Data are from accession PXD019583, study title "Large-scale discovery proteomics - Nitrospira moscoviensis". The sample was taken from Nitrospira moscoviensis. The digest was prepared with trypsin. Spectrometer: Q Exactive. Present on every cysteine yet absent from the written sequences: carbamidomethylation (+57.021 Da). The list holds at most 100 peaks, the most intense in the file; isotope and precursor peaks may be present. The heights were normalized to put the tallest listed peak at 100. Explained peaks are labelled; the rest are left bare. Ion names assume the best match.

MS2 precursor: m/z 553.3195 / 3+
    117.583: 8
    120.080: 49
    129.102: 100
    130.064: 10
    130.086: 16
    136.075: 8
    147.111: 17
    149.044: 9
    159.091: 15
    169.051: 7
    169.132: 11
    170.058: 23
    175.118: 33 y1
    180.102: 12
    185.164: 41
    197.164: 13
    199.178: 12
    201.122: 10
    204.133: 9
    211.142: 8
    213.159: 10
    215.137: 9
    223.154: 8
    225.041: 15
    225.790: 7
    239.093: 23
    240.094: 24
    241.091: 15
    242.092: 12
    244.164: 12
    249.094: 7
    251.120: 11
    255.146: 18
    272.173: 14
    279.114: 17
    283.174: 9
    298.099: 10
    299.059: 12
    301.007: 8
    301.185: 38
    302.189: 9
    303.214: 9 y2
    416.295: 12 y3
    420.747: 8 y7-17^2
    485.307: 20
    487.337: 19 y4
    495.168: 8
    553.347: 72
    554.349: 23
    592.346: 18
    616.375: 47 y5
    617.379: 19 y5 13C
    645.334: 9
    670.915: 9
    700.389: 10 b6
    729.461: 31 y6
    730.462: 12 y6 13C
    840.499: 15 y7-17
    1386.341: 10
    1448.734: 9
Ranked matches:
* KIEELSTQLEALKR (secure, 99%)
Elemental formula: C72H128N20O24 | Theoretical neutral mass: 1656.9410 Da | Precursor mass error: -2.6 ppm | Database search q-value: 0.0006 | Source protein: Outer membrane lipoprotein BamD-like domain-containing protein (NITMOv2_2231, A0A0K2GDF4) | Species: Nitrospira moscoviensis